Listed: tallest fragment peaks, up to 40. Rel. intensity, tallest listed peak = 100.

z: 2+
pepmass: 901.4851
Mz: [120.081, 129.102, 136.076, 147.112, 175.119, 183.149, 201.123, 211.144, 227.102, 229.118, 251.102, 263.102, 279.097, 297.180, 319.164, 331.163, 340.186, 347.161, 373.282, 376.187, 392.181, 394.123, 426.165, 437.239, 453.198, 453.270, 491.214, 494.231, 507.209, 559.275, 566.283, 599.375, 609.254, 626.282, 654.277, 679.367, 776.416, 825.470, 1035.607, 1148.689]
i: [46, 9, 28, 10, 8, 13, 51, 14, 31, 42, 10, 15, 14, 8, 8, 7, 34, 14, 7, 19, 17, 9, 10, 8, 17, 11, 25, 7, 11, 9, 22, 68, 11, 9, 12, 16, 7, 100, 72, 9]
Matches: {"DLFDYLPIPEPEILK": "confident"}
Modifications: none
Monoisotopic mass: 1800.9550 Da
Matched intensity: 88%
Fragment annotation: {"y7+": 825.470, "y9+": 1035.607, "y5+": 599.375, "a2+": 201.123, "imm(F)": 120.081, "b2+": 229.118, "int. IPE": 340.186, "int. PE": 227.102, "imm(Y)": 136.076, "b4+": 491.214, "int. PEPEI": 566.283, "b3+": 376.187, "int. PEPE": 453.198, "int. DYL": 392.181, "int. PEPEIL": 679.367, "int. FD": 263.102, "int. DY": 279.097, "int. LP": 211.144, "int. LP-CO": 183.149, "b5+": 654.277, "int. PEIL": 453.270, "int. FDY": 426.165, "y1+": 147.112, "int. DY-CO": 251.102, "y10+": 1148.689, "a5+": 626.282, "y1-H2O+": 129.102, "int. PIPE": 437.239, "y3+": 373.282}

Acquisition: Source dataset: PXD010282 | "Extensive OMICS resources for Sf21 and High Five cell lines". Species listed for the study: Spodoptera frugiperda and Trichoplusia ni. Experimental condition: strain: Sf21; material: cells; extract: tryptic peptides, high pH reversed-phase prefractionated; method: MaxQuant Andromeda peak list, HCD FTMS. Digestion enzyme: trypsin. Multiply charged fragments may be listed at their singly charged m/z, since the data were charge-deconvoluted.